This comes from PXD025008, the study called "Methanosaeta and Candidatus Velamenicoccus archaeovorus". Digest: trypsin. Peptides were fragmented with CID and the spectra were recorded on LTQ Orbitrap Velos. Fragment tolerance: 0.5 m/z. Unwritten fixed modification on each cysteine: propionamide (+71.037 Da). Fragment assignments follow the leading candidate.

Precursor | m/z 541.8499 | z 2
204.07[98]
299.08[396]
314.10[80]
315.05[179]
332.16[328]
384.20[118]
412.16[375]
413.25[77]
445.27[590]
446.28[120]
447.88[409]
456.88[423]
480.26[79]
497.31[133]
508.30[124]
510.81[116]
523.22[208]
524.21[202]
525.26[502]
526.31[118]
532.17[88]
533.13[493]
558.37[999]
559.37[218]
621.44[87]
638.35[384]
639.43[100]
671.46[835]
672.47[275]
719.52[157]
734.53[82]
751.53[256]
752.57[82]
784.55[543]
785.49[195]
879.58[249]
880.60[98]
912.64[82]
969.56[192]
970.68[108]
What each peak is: 204.07: y2 +GK, 332.16: y3 +Q, 445.27: y4 +L, 558.37: y5 +L, 671.46: y6 +I, 784.55: y7 +L, 912.64: y8 +Q, 456.88: y8^2, 969.56: y9 +G, 299.08: b3 +IGQ, 412.16: b4 +L, 525.26: b5 +I, 638.35: b6 +L, 751.53: b7 +L, 879.58: b8 +Q, 314.10: y3-18, 315.05: y3-17, 508.30: b5-17, 621.44: b6-17, 734.53: b7-17, 384.20: a4, 497.31: a5, 533.13: parent-18^2, 413.25: b4 isotope, 446.28: y4 isotope, 526.31: b5 isotope, 559.37: y5 isotope, 639.43: b6 isotope, 672.47: y6 isotope, 752.57: b7 isotope, 785.49: y7 isotope, 880.60: b8 isotope, 970.68: y9 isotope
First choice: IGQLILLQGK - 99%
Elemental formula: C50H91N13O13
Calculated mass: 1081.6859 Da
Precursor neutral mass: 1081.685 Da